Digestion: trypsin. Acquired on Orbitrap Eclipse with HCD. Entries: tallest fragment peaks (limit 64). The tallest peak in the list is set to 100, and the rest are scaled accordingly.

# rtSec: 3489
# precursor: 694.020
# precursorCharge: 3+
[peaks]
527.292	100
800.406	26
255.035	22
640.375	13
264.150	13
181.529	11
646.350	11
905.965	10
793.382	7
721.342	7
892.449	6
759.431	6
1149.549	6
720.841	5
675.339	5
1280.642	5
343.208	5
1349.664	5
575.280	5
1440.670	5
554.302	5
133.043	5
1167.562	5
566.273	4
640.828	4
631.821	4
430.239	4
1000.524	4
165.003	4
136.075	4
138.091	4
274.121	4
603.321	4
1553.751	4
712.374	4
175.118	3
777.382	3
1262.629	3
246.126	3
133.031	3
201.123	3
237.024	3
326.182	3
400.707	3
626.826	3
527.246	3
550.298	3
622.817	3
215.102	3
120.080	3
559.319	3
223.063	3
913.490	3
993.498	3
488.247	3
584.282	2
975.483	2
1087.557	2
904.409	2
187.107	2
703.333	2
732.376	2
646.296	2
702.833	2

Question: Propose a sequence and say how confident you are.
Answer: VDSPSHGLVTSSLC(cam)IPSPAR
How sure: 99%

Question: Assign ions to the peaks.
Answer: 133.043 (immonium C(cam)), 175.118 (y1), 187.107 (a2), 201.123 (internal-VT), 215.102 (b2), 246.126 (internal-LC(cam)-CO), 264.150 (y5^2+), 274.121 (internal-LC(cam)), 326.182 (y3-NH3), 343.208 (y3), 400.707 (y7^2+), 430.239 (y4), 488.247 (b10-H2O^2+), 527.292 (y5), 575.280 (b12-H2O^2+), 584.282 (b12^2+), 631.821 (b13-H2O^2+), 640.375 (y6), 640.828 (b13^2+), 720.841 (b14^2+), 721.342 (b14^2+ M+1), 777.382 (b15^2+), 793.382 (b8), 800.406 (y7), 892.449 (b9), 913.490 (y8), 975.483 (b10-H2O), 993.498 (b10), 1000.524 (y9), 1087.557 (y10), 1149.549 (b12-H2O), 1167.562 (b12), 1262.629 (b13-H2O), 1280.642 (b13), 1440.670 (b14), 1553.751 (b15)